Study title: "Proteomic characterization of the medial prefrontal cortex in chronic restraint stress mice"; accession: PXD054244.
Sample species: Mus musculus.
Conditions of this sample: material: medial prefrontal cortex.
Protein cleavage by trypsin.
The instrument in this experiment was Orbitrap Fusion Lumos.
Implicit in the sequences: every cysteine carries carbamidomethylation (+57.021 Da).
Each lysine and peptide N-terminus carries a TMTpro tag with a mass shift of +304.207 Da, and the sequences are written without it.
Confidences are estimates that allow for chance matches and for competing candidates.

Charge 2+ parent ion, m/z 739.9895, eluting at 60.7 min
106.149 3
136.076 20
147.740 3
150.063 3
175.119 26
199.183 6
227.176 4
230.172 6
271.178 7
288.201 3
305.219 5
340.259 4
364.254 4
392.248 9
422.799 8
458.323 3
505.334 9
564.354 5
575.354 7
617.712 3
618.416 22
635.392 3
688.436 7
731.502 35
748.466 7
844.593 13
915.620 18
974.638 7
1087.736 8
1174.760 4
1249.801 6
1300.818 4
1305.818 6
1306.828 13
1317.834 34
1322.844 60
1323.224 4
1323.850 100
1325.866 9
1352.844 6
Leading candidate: SLLLLAYLIR - 99%
Monoisotopic mass: 1477.9557 Da
Precursor mass error: +5.9 ppm
Intensity explained: 40%
Bond coverage: 8 of 9
Species: Mus musculus
Order not fixed by the main ion series: Y7-L8
Fragment matches: 136.076 [immonium Y] | 175.119 [y1] | 271.178 [y2-NH3] | 288.201 [y2] | 340.259 [int LLL] | 364.254 [a1] | 392.248 [b1] | 505.334 [b2] | 564.354 [y4] | 618.416 [b3] | 635.392 [y5] | 731.502 [b4] | 748.466 [y6] | 844.593 [b5] | 915.620 [b6] | 974.638 [y8] | 1087.736 [y9]